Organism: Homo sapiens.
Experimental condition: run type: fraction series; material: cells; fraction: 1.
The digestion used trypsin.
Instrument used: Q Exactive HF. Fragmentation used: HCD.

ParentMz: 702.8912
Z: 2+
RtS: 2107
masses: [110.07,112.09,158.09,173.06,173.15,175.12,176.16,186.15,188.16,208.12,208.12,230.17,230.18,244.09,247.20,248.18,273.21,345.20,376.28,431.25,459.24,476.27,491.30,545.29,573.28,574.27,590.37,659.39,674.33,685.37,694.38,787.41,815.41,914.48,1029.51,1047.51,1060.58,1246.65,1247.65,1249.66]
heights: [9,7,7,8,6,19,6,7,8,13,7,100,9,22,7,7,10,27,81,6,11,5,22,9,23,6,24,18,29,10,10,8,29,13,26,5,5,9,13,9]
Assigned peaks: 230.17 intact tag | 244.09 internal NE | 345.20 b1 | 376.28 y1 | 431.25 a2 | 459.24 b2 | 491.30 y2 | 545.29 a3 | 573.28 b3 | 590.37 y3 | 694.38 parent-NH3 2+ | 787.41 a5 | 815.41 b5 | 914.48 b6 | 1029.51 b7 | 1060.58 y7
Interpretation: [+229.1629]-DNNEIVDK[+229.1629] [99%]
Mods: a TMT 6/10/11-plex tag on the N-terminus and a TMT 6/10/11-plex tag on K8 | Calculated monoisotopic mass: 1403.7662 Da | Intensity explained: 64% | Bonds covered: 6 of 7 | Source protein: Active breakpoint cluster region-related protein (ABR, Q12979) | Position in protein: 582-589 | Species: Homo sapiens | Neutral mass: 1403.768 Da | Order taken from the database: E4-I5